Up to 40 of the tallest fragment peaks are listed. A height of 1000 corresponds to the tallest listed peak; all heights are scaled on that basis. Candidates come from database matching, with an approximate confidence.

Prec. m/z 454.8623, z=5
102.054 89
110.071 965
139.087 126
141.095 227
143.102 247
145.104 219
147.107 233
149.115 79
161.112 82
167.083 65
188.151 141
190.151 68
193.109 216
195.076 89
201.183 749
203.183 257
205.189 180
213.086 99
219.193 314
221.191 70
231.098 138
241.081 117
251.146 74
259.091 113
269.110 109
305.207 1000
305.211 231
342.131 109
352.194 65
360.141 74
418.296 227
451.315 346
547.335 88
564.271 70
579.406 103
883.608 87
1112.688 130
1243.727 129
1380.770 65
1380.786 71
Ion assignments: 451.315 -> y(1) +K[+304.2054], 1112.688 -> y(5), 1243.727 -> y(6) +M, 1380.786 -> y(7) +H, 418.296 -> b(1) +[+304.2054]-I, 547.335 -> b(2) +E, 342.131 -> int EET-H2O, 360.141 -> int EET, 102.054 -> immonium E, 110.071 -> immonium H, 305.211 -> whole tag
Best candidate: [+304.2054]-IEETLHMGGN[+0.9840]K[+304.2054]K[+304.2054] (fairly high)
PTMs: an iTRAQ 8-plex tag on the N-terminus, deamidation on N10, an iTRAQ 8-plex tag on K11 and an iTRAQ 8-plex tag on K12 | Molecular formula: C78[13C]21H168N25[15N]3O29S | Mass error: -5.2 ppm | Bond coverage: 6 of 11 | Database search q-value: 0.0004 | Source protein: Uncharacterized protein (Ahy_A06g029141, A0A445CSM1) | Taxon: Arachis hypogaea | Measured neutral mass: 2269.275 Da | Stretches of unproven order: E3-L5, G8-K11

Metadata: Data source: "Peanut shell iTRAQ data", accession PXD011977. The sample was taken from Arachis hypogaea. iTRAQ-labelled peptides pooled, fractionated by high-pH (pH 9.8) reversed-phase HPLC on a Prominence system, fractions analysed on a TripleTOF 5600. Sample conditions: run type: fraction series; material: shell; extract: high-pH reversed-phase peptide fraction; itraq channels: mixed treatment conditions. Peptides were generated by digestion with trypsin. The instrument in this experiment was TripleTOF 5600.